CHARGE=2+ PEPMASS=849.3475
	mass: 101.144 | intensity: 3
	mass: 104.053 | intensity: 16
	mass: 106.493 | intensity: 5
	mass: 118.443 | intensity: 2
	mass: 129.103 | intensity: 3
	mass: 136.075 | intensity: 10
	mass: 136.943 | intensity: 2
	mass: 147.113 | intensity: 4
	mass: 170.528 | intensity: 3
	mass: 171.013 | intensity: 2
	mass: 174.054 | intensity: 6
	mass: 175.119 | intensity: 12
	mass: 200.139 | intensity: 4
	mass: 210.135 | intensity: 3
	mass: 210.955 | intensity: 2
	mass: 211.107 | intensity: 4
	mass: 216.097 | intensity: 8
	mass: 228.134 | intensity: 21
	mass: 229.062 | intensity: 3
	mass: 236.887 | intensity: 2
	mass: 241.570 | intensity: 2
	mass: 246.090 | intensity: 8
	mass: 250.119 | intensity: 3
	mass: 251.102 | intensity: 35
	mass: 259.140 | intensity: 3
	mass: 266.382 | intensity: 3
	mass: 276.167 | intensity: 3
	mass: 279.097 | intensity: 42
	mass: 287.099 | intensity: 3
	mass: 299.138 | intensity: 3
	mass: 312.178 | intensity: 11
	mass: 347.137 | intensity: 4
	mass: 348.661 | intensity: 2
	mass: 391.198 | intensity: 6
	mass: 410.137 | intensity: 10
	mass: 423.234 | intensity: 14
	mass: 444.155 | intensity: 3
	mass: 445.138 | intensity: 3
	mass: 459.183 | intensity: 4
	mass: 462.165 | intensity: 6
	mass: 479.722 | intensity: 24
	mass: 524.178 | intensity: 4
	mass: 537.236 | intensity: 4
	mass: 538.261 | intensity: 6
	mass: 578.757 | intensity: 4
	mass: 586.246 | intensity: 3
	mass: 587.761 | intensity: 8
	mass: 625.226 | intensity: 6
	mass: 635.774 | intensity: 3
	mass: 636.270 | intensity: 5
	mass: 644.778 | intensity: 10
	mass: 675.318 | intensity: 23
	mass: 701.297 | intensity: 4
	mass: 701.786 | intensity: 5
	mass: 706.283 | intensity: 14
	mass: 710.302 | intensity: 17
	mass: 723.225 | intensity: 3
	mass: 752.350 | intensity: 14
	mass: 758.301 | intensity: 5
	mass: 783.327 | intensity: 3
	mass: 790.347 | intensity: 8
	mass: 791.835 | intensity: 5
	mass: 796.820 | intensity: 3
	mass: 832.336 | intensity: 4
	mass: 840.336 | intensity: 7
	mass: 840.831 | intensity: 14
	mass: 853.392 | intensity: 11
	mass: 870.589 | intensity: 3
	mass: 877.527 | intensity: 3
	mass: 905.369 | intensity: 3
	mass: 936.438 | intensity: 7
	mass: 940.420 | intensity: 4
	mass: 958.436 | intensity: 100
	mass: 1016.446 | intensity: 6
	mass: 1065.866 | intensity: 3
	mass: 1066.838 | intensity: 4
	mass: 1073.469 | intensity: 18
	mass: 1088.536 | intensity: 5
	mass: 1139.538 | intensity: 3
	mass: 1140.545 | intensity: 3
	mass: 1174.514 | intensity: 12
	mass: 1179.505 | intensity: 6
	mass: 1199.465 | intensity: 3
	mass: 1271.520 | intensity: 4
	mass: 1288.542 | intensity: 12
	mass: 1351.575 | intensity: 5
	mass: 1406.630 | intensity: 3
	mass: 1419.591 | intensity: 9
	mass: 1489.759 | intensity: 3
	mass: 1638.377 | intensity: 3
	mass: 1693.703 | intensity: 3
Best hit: DYMNTDPADHDFTR
Certainty: near certain, 99%
Next best: none found
Mods: none
Mass error: +1.0 ppm
Backbone bonds with an ion: 12 of 13
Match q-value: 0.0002
Order not fixed by the main ion series: P7-A8
Peak annotations: immonium M (104.053) | immonium Y (136.075) | y_1 (175.119) | internal-NT (216.097) | internal-MN (246.090) | a_2 (251.102) | y_2-NH3 (259.140) | y_2 (276.167) | b_2 (279.097) | internal-MNT (347.137) | b_3 (410.137) | y_3 (423.234) | internal-MNTD (462.165) | y_8^2 (479.722) | b_4 (524.178) | y_9^2 (537.236) | y_4 (538.261) | y_10-H2O^2 (578.757) | y_10^2 (587.761) | b_5 (625.226) | y_11-H2O^2 (635.774) | y_11-NH3^2 (636.270) | y_11^2 (644.778) | y_5 (675.318) | y_12-H2O^2 (701.297) | y_12-NH3^2 (701.786) | y_12^2 (710.302) | b_6-NH3 (723.225) | y_13-NH3^2 (783.327) | y_6 (790.347) | y_13^2 (791.835) | precursor-H2O^2 (840.336) | precursor-NH3^2 (840.831) | y_8-H2O (940.420) | y_8 (958.436) | y_9 (1073.469) | y_10 (1174.514) | y_11-NH3 (1271.520) | y_11 (1288.542) | y_12 (1419.591)

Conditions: Sample organism: Marchantia polymorpha. Conditions of this sample: run type: fraction series; material: thallus with rhizoids; pooled conditions: Tak-1, Tak-2, Mpfer-1, Mpmri-1; extract: strong cation exchange fractionation; fraction: SCX fraction 5. Enzyme: trypsin. Note that the data were acquired on Q Exactive Plus with HCD fragmentation.